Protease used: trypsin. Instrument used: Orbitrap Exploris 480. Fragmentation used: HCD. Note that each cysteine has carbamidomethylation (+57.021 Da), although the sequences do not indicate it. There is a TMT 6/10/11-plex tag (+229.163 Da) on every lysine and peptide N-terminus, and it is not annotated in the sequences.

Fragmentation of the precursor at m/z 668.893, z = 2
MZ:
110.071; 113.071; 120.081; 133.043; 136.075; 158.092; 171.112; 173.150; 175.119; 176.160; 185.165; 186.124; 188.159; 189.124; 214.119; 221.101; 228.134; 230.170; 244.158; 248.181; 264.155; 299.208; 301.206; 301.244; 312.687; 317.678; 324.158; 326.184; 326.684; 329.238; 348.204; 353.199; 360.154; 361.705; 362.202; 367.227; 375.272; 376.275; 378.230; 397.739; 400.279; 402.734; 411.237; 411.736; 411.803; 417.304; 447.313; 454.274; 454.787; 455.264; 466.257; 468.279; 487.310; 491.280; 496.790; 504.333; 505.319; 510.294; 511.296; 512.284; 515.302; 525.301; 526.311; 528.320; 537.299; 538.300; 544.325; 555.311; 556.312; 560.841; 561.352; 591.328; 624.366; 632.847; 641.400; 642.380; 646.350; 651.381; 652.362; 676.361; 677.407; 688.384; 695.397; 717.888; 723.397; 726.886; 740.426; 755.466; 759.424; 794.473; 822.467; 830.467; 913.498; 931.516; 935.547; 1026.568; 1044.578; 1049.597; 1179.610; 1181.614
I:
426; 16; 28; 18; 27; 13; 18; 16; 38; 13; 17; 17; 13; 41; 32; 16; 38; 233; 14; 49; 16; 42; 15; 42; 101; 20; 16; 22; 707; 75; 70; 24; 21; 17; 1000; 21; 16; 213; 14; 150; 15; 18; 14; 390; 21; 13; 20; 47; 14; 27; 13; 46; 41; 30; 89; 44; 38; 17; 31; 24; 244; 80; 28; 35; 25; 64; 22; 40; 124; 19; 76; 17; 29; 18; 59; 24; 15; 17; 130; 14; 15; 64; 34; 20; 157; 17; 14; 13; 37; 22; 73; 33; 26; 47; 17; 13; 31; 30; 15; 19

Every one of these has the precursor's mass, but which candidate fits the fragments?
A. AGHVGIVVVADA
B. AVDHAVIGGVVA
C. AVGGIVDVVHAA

Option: B; peptide: AVDHAVIGGVVA. Ion matches (b and y): 3 for A, 14 for B and 3 for C.

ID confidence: near certain
Ions assigned: 189.124: y2, 301.206: b1, 400.279: b2, 515.302: b3, 652.362: b4, 723.397: b5, 822.467: b6, 411.736: b6 2+, 935.547: b7, 468.279: b7 2+, 496.790: b8 2+, 1049.597: b9, 525.301: b9 2+, 624.366: b11 2+, 171.112: y2-H2O, 402.734: b6-H2O 2+, 487.310: a3, 794.473: a6, 214.119: internal GGV, 228.134: internal IGG, 110.071: imm(H), 230.170: whole tag